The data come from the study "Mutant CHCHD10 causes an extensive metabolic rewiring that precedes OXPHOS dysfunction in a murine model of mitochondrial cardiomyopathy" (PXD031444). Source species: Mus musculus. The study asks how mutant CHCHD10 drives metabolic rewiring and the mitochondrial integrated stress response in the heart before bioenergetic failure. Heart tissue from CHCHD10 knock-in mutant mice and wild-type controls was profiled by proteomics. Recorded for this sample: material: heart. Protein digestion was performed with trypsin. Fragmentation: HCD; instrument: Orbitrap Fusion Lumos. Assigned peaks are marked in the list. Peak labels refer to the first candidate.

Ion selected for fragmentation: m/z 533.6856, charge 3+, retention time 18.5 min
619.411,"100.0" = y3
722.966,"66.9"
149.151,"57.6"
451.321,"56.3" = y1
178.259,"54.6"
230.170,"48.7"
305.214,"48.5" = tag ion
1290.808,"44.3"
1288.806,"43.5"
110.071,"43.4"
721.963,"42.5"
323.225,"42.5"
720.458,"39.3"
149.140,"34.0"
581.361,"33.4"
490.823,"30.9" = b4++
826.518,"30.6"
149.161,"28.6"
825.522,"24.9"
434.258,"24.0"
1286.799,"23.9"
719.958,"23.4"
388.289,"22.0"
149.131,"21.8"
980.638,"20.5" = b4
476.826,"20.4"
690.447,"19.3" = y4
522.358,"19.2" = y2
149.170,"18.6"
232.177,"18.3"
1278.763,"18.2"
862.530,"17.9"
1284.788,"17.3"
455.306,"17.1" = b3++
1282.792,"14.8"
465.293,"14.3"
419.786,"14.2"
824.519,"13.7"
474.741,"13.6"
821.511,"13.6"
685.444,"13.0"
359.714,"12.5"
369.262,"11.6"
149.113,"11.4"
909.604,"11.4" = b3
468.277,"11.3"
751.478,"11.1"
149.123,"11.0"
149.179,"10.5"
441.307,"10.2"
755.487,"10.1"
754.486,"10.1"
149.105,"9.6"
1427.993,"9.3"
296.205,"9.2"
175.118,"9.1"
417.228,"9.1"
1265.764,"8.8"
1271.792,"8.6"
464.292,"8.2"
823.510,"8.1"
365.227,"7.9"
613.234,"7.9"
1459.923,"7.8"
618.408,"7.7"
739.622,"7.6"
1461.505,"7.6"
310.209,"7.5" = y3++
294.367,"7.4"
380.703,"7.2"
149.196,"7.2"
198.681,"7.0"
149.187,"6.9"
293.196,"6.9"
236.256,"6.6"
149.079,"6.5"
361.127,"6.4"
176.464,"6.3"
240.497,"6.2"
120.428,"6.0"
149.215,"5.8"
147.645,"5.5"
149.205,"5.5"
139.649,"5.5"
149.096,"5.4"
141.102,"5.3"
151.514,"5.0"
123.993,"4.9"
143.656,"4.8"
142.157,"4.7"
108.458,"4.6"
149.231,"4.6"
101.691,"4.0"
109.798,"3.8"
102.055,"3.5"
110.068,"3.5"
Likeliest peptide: [TMTpro]-ATK[TMTpro]APAK[TMTpro], 85%
Formula: C54[13C]21H130N12[15N]6O18
Precursor mass error: +0.8 ppm
Explained intensity: 20%
Cleavages seen: 4 of 6
Protein: Arginine/serine-rich protein PNISR (Pnisr, A2AJT4)
Position in protein: 365-371
Observed mass: 1598.035 Da
Order not fixed by the main ion series: A1-K3